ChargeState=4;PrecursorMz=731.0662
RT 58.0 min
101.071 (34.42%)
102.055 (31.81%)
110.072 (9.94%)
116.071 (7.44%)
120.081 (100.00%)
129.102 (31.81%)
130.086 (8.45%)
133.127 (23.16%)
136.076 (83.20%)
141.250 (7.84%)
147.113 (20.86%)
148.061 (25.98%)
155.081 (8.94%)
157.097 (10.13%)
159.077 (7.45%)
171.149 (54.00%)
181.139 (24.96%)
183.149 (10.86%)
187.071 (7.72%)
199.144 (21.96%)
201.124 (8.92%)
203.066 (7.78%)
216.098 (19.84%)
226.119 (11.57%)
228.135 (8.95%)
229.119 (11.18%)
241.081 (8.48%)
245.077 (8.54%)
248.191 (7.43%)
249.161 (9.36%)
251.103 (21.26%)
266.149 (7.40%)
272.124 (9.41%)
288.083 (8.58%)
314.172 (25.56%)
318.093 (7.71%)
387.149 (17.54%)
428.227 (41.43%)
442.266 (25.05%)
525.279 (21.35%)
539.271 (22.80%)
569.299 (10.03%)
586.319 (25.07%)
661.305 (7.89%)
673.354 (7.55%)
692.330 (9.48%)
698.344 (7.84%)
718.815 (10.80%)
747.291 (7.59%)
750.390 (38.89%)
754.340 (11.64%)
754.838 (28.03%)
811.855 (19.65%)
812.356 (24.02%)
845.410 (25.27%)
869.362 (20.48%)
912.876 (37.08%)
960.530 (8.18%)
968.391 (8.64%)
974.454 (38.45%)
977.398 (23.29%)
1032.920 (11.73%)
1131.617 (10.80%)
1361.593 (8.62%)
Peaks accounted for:
mz,ion
147.113,y1
442.266,y4
586.319,y6
539.271,y10++
661.305,y12++
718.815,y13++
754.340,y14++
811.855,y15++
869.362,y16++
912.876,y17++
977.398,y18++
199.144,b2
314.172,b3
692.330,b6
129.102,y1-H2O
130.086,y1-NH3
116.071,y2-NH3++
569.299,y6-NH3
968.391,y18-H2O++
1032.920,y19-NH3++
171.149,a2
155.081,internal-GP
159.077,internal-DA-CO
187.071,internal-DA
203.066,internal-SD
216.098,internal-SQ
245.077,internal-DE
251.103,internal-YS
318.093,internal-SDD
101.071,immonium Q
102.055,immonium E
120.081,immonium F
136.076,immonium Y
754.838,y14++ M+1
812.356,y15++ M+1
Leading candidate: VVDYSQFQESDDADEDYGRDSGPPTK with an M+1 precursor - 90%
Modifications: none; Elemental formula: C123H178N32O51; Cleavages seen: 14 of 25; Source protein: Nuclear ubiquitous casein and cyclin-dependent kinase substrate 1 (NUCKS1, Q9H1E3); Position in protein: 10-35; Taxon: Homo sapiens

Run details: This sample is of Homo sapiens origin. Recorded for this sample: material: T lymphocyte nuclei; extract: TiO2 phosphopeptide enrichment; silac mix: resting vs IL-2 stimulated 5 min. Proteins were subjected to digestion with trypsin. MS/MS fragmentation: HCD.